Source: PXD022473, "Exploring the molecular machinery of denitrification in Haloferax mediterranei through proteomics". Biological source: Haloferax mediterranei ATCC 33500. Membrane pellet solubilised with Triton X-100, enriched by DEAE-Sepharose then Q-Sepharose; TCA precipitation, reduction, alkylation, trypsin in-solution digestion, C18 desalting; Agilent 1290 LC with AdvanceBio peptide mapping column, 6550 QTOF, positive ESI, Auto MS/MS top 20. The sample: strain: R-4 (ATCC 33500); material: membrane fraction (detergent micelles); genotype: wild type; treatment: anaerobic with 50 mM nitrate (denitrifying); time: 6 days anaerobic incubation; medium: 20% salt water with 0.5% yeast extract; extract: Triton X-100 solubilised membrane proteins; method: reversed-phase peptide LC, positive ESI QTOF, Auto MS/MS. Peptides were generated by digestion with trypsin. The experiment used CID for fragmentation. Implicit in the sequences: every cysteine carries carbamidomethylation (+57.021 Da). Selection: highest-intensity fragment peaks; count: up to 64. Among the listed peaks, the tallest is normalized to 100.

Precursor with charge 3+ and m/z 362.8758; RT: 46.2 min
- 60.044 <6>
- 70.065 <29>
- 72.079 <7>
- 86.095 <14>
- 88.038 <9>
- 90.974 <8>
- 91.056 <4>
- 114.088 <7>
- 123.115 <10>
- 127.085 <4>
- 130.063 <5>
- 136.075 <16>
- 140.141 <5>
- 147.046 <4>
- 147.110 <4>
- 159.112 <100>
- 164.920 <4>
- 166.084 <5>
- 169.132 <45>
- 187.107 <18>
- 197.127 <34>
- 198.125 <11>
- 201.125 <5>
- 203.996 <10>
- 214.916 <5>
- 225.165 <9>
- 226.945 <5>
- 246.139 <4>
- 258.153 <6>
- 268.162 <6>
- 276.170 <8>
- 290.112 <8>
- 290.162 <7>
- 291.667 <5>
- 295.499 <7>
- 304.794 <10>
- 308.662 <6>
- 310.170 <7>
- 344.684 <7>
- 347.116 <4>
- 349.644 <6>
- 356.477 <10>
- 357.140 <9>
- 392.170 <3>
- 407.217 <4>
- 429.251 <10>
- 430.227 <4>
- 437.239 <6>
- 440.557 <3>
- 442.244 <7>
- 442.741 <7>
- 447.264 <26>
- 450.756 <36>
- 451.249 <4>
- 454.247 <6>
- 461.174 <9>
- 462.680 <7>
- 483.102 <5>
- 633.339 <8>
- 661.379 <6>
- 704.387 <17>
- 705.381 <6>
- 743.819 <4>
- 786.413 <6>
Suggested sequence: SVPVAWK(+43.01)TR
Certainty: 90%
Mods: carbamylation on K7; Molecular formula: C49H79N15O13; Mass error: +6.8 ppm; Intensity explained: 57%; Bond coverage: 5 of 8; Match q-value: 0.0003; Protein: Saccharopine dehydrogenase (HFX_6053, I3RAC0); Taxon: Haloferax mediterranei; Precursor neutral mass: 1085.606 Da
Peak identities:
60.044 → a1
70.065 → imm P
72.079 → imm V
159.112 → a2
169.132 → int VP-28
187.107 → b2
197.127 → int VP
258.153 → y2-18
276.170 → y2
308.662 → y4-17^2
429.251 → y3-18
442.244 → y7-17^2
442.741 → y7-17^2 M+1
447.264 → y3
450.756 → y7^2
454.247 → int PVAW
633.339 → y4
704.387 → y5
786.413 → y6-17